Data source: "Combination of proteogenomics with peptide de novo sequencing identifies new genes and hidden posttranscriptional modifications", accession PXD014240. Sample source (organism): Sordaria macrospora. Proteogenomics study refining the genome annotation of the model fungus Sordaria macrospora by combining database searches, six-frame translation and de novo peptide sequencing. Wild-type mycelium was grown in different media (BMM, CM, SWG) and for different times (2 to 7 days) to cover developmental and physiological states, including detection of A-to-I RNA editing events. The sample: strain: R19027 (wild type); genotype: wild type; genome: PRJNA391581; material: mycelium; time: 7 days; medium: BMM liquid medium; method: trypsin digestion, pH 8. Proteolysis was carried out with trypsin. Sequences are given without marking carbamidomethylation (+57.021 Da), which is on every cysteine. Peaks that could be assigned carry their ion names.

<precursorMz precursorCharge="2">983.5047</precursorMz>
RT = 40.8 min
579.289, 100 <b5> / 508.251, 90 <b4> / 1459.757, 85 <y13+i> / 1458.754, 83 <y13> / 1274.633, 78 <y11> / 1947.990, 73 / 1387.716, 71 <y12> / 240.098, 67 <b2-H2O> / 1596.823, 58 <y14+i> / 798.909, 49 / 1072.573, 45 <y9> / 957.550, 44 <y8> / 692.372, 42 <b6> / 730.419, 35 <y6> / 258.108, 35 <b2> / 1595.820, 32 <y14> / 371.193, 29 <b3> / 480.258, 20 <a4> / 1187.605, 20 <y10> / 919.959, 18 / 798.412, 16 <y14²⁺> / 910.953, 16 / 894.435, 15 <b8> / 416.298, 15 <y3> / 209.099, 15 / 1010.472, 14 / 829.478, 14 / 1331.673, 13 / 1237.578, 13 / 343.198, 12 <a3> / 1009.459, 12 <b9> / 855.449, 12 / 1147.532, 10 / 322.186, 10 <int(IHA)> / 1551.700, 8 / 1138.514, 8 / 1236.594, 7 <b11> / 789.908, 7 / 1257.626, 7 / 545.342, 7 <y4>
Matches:
- [Acetyl]-SQIHALSDDQVGQELRK (near certain)
Mods: acetylation on the N-terminus; Formula: C82H136N26O30; Precursor error: +1.7 ppm; Matched intensity: 79%; Backbone bonds with an ion: 11 of 16; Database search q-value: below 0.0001; Source protein: Vacuolar ATP synthase subunit E (SMACR_05215, A0A8S8ZQT9); Measured neutral mass: 1964.995 Da; Stretches of unproven order: S1-Q2, Q10-V11, G12-Q13, L15-K17